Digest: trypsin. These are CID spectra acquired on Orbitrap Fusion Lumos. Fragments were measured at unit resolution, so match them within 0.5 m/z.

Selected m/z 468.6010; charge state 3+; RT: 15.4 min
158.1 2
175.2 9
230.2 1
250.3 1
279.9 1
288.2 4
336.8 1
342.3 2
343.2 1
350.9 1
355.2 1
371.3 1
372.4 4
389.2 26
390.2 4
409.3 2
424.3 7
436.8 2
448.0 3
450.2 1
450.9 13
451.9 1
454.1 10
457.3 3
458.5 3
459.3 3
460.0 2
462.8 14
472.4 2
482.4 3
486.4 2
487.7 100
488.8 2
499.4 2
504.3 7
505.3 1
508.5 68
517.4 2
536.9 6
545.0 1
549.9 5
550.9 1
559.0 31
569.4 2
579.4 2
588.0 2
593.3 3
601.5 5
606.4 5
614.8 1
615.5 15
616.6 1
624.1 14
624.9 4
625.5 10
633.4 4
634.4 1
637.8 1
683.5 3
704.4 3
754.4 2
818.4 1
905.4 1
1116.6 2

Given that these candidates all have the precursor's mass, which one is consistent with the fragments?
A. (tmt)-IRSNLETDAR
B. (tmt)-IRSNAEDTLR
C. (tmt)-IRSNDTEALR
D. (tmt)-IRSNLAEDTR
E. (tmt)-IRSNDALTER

(tmt)-IRSNAEDTLR, listed as B. How many b and y ions match? 11 for A, 18 for B, 14 for C, 10 for D and 11 for E.

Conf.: 0.99
Assigned peaks:
- y1, 175.2
- y2, 288.2
- y3, 389.2
- y3 isotope, 390.2
- b6^2, 450.9
- parent-H2O^3, 462.8
- b2-NH3, 482.4
- y4, 504.3
- y4 isotope, 505.3
- b7^2, 508.5
- b8-H2O^2, 549.9
- b8^2, 559.0
- b9-H2O^2, 606.4
- b9^2, 615.5
- y5, 633.4
- y5 isotope, 634.4
- b4-NH3, 683.5
- y6, 704.4
- b5-NH3, 754.4
- y7, 818.4
- y8, 905.4
- b8, 1116.6